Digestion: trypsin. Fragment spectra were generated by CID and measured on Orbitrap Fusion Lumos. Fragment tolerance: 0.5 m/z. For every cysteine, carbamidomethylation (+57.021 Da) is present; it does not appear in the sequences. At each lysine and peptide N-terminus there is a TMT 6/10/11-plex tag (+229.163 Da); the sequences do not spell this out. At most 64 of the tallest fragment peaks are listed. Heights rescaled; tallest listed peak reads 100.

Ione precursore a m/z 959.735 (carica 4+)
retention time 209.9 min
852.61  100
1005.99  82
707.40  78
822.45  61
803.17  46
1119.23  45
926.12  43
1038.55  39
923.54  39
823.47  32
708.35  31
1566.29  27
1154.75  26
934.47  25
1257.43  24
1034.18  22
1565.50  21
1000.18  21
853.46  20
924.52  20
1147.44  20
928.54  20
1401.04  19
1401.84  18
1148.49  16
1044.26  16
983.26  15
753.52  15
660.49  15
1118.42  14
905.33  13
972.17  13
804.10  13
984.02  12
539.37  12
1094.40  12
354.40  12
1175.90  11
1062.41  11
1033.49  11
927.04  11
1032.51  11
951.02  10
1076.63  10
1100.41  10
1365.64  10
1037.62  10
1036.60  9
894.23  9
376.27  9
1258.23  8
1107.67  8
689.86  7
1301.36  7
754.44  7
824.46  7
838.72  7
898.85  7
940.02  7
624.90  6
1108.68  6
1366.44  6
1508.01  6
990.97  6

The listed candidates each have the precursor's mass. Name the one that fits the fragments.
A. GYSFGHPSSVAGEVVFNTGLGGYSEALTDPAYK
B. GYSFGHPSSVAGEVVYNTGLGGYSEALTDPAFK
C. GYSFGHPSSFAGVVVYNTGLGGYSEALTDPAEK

Final answer: A, GYSFGHPSSVAGEVVFNTGLGGYSEALTDPAYK. Count of matched b and y ions: 27 for A, 12 for B and 7 for C.

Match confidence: near certain
Interpreted peaks: 354.40 y4 2+, 376.27 y1, 539.37 y2, 624.90 b10 2+, 660.49 b11 2+, 707.40 y4, 708.35 y4 isotope, 753.52 b13 2+, 803.17 b14 2+, 822.45 y5, 823.47 y5 isotope, 852.61 b15 2+, 923.54 y6, 924.52 y6 isotope, 926.12 b16 2+, 983.26 b17 2+, 1033.49 b18 2+, 1036.60 y7, 1062.41 b8 or b19 2+, 1107.67 y8, 1108.68 y8 isotope, 1118.42 b20 2+, 1147.44 b21 2+, 1175.90 b22 2+, 1257.43 b23 2+, 1365.64 b25 2+, 1401.04 b26 2+, 1508.01 b28 2+, 1565.50 b29 2+